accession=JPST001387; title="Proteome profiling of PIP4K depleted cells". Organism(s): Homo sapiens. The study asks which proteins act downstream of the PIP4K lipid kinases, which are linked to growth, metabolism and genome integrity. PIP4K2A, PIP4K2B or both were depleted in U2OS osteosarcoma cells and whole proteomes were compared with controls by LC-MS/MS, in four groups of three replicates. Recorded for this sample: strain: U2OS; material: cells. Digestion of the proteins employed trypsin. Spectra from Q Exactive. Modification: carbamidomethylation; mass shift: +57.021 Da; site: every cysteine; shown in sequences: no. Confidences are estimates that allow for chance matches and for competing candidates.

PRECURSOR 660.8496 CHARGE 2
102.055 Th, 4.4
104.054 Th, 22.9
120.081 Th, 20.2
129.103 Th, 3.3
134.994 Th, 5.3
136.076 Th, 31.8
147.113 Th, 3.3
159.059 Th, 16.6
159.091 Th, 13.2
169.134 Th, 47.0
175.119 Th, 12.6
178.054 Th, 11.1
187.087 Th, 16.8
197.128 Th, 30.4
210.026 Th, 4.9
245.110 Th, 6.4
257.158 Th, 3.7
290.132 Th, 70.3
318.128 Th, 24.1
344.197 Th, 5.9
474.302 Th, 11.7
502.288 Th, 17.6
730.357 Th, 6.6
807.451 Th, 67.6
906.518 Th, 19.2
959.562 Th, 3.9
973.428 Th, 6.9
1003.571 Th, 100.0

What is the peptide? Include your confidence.
MWPVFWTVVR
Confidence: very strong, 99%

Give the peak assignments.
1003.571 y8
290.132 a2
807.451 y6
169.134 internal-PV-CO
197.128 internal-PV
318.128 b2
104.054 imm M
120.081 imm F
906.518 y7
502.288 y8 2+
159.091 imm W
175.119 y1
474.302 y4
344.197 internal-PVF
257.158 y2-NH3

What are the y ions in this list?
y1, y4, y6, y7 and y8.